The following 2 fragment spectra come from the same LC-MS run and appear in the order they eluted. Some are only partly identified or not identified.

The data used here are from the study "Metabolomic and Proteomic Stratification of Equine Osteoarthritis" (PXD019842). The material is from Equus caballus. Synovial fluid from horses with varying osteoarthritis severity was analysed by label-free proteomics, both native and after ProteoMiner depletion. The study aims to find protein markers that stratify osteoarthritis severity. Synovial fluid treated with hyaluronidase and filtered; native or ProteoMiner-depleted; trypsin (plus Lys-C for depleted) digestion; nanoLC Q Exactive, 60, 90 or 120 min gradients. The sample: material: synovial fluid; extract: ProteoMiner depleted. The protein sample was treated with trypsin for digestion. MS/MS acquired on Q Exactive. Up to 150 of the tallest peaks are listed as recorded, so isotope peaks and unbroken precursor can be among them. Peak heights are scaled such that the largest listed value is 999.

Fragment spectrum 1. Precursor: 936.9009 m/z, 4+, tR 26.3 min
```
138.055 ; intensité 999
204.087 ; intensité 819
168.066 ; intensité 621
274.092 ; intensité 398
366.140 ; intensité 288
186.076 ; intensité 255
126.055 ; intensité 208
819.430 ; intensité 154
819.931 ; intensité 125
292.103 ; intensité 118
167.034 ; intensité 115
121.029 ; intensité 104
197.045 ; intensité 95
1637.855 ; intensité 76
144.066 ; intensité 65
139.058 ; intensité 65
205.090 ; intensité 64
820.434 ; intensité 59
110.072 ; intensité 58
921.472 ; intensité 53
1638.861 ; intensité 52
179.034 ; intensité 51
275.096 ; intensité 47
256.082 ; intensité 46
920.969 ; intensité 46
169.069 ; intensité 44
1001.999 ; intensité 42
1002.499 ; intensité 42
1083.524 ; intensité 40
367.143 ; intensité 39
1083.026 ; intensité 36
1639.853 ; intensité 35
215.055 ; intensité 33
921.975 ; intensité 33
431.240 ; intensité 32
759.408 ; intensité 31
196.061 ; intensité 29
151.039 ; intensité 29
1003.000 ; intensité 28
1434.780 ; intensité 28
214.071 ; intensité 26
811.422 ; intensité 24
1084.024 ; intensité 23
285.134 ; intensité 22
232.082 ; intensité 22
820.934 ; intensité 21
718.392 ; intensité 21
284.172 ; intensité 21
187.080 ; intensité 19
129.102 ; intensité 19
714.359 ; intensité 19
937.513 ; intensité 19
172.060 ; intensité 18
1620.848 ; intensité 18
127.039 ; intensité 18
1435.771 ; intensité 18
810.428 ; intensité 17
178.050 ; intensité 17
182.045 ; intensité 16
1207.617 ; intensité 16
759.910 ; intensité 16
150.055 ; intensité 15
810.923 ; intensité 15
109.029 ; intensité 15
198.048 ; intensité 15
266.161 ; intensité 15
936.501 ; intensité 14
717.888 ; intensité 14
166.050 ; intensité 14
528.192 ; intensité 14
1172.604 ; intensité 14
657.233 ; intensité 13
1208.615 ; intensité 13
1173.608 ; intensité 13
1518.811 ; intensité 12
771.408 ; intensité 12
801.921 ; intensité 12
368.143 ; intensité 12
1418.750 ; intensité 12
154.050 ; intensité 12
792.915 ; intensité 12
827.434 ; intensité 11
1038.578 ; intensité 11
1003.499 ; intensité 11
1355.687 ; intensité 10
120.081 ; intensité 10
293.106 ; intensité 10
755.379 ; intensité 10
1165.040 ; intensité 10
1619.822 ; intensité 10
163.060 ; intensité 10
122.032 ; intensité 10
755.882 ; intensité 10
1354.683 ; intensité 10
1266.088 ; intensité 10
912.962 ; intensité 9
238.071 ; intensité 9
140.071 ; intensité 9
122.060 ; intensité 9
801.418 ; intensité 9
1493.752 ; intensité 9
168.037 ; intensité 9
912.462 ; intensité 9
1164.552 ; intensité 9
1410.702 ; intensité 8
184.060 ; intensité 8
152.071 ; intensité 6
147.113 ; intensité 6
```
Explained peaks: none made
Ranked matches: not identified

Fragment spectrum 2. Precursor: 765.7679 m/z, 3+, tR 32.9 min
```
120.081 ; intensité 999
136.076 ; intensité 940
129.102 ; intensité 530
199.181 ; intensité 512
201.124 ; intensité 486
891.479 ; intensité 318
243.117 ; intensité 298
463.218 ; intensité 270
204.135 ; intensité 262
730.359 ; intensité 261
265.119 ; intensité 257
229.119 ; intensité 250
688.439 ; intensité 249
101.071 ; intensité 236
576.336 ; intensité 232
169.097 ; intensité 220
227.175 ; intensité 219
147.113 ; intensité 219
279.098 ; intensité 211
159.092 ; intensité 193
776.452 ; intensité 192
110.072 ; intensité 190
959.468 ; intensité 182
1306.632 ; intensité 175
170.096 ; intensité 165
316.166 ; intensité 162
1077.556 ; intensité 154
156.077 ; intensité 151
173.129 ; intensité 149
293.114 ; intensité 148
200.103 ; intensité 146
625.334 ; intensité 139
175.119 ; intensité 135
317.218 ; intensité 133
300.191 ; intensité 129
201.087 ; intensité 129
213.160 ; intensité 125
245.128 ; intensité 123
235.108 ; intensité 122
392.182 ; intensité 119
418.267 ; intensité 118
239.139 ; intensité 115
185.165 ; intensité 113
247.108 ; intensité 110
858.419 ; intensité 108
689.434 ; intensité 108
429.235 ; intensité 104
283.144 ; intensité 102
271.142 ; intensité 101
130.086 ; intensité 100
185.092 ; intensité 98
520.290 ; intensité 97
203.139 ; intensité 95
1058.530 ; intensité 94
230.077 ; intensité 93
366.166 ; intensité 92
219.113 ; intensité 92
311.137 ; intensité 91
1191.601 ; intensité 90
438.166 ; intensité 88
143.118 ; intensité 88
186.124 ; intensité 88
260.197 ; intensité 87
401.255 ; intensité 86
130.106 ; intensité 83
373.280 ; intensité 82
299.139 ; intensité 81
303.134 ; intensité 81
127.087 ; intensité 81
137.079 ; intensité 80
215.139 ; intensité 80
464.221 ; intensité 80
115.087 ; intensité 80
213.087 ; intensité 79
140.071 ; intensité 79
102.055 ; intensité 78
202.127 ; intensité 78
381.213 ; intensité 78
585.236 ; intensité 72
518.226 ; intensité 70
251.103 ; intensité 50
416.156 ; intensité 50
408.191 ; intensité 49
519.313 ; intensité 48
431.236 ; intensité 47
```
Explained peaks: y_1 at 175.119; y_4 at 431.236; y_8 at 730.359; y_9 at 858.419; y_10 at 959.468; y_11 at 1058.530; b_2 at 213.160; b_3 at 300.191; a_2 at 185.165; imm(Q) at 101.071
Ranked matches:
- VLSALQTIQGLLVTQGGANGQAR - strong, 90%
Elemental formula: C98H171N31O32
Monoisotopic mass: 2294.2706 Da
Bonds covered: 8 of 22
Residues whose order the peaks leave open: V1-L2, A4-L12, G16-N19, G20-A22